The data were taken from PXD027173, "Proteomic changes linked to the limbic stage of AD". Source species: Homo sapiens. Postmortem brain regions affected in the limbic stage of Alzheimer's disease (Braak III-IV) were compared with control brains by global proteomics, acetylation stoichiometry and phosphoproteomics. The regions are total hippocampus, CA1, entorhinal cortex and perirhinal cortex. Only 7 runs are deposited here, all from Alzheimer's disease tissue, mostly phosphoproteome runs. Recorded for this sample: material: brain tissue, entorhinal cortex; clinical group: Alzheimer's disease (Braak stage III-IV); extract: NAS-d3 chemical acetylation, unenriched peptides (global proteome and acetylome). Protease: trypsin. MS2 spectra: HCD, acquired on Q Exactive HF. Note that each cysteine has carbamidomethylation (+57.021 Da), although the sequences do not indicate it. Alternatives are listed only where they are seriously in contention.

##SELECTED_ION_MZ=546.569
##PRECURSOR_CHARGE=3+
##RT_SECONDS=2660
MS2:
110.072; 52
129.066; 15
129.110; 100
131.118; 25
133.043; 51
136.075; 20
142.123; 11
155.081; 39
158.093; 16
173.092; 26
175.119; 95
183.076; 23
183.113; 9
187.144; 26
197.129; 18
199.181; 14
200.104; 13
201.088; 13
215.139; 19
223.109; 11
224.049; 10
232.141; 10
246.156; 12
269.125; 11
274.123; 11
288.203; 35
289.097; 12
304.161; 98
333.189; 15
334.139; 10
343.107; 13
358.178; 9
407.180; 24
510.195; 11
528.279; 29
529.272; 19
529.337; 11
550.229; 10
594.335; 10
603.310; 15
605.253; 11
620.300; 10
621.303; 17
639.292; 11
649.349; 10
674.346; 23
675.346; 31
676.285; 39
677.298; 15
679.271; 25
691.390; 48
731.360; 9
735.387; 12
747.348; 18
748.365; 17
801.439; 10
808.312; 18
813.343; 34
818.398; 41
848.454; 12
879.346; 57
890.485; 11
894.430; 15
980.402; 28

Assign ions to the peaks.
175.119 (y1), 304.161 (y2), 605.253 (y5), 676.285 (y6), 813.343 (y7), 407.180 (y7++), 639.292 (y11++), 201.088 (b2), 158.093 (y1-NH3), 183.076 (b2-H2O), 343.107 (b3-H2O), 173.092 (a2), 110.072 (imm H), 133.043 (imm C(cam)), 136.075 (imm Y)

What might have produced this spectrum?
EACSYTIHAEGDER (prob. 99%)

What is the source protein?
Malonate--CoA ligase ACSF3, mitochondrial (ACSF3, Q4G176), residues 397 to 410.

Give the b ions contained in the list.
b2.

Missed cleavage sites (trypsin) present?
Missed cleavages: none.